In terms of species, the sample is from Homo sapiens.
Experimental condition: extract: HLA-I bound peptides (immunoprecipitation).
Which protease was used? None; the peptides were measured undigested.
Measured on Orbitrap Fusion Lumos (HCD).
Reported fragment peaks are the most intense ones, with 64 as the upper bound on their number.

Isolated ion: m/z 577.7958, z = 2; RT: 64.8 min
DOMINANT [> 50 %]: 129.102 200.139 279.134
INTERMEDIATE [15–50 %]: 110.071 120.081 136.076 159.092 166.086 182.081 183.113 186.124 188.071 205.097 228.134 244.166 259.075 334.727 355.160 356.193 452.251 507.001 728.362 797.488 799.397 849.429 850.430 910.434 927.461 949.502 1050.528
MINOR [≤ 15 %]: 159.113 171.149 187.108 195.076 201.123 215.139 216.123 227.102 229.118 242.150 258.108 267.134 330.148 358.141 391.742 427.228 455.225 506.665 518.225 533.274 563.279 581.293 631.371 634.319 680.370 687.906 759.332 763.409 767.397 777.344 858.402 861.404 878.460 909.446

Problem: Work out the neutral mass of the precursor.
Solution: 1153.577 Da, obtained as 2 × (m/z − 1.00728).

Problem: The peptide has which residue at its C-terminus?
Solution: F (phenylalanine).

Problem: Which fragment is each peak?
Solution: 166.086 (y1) | 267.134 (y2) | 452.251 (y4) | 581.293 (y5) | 728.362 (y6) | 799.397 (y7) | 927.461 (y8) | 228.134 (b2) | 356.193 (b3) | 427.228 (b4) | 563.279 (y5-H2O) | 909.446 (y8-H2O) | 910.434 (y8-NH3) | 455.225 (y8-H2O²⁺) | 200.139 (a2) | 120.081 (imm(F))

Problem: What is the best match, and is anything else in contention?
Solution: NLQAFEGKTF 0.99

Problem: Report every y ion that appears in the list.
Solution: y1, y2, y4, y5, y6, y7 and y8.